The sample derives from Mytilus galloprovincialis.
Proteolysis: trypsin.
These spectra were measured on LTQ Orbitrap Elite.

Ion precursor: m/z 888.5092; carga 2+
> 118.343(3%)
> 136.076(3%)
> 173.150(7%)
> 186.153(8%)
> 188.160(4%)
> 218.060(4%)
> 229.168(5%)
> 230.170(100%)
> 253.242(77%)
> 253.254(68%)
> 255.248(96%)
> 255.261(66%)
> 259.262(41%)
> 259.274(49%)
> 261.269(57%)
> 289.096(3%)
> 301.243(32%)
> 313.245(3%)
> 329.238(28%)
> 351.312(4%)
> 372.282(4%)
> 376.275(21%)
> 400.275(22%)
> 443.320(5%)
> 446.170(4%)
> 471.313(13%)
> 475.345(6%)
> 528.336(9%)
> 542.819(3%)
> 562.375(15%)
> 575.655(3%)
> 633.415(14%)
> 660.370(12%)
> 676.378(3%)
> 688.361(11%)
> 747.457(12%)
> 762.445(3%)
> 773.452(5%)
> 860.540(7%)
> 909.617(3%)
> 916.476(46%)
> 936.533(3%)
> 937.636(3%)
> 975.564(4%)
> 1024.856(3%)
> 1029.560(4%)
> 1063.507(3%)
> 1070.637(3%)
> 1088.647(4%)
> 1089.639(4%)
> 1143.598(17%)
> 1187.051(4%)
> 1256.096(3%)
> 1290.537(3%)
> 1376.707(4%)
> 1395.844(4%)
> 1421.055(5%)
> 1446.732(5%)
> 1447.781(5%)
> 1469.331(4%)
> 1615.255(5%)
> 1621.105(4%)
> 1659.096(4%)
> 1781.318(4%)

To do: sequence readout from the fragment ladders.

The precursor has m/z 888.5092 and charge 2+, which gives a neutral mass of 1775.004 Da.

The y-ion series, read from the C-terminus, with a start of 19.018 (water plus a proton):
y1 376.275: +357.257 = K(+229.16)
y2 475.345: +99.070 = V
y3 562.375: +87.030 = S
y4 633.415: +71.040 = A
y5 747.457: +114.042 = N
y6 860.540: +113.083 = L/I
y7 975.564: +115.024 = D
y8 1088.647: +113.083 = L/I
y ion 1447.781: +359.134 = a gap, not read here
Last y -> MH+ (whole peptide): 328.23 = V with the terminal +229.16

b ions in order from the N-terminus, measured from a proton (1.007):
b1 329.238: +328.231 = V with the terminal +229.16
b2 400.275: +71.037 = A
b3 471.313: +71.038 = A
b4 528.336: +57.023 = G
b5 688.361: +160.025 = C(+57.02)
b7 916.476: +228.115 = a gap that fits D + L/I, or E + V (order open)
b8 1029.560: +113.084 = L/I
b9 1143.598: +114.038 = N

The matched peptide reads [+229.1629]-VAAGC[+57.0215]LDINASVK[+229.1629] and has a calculated mass of 1775.002 Da. These steps cannot tell L from I.

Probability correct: 0.99
Ions assigned:
230.170 → whole tag
916.476 → b7
301.243 → a1
329.238 → b1
400.275 → b2
376.275 → y1
1143.598 → b9
562.375 → y3
633.415 → y4
471.313 → b3
747.457 → y5
660.370 → a5
688.361 → b5
528.336 → b4
860.540 → y6
475.345 → y2
443.320 → a3
1447.781 → y12
975.564 → y7
1088.647 → y8
1029.560 → b8
372.282 → a2
446.170 → int(GC[+57.0215]LD)
1070.637 → y8-18
289.096 → int(AGC[+57.0215])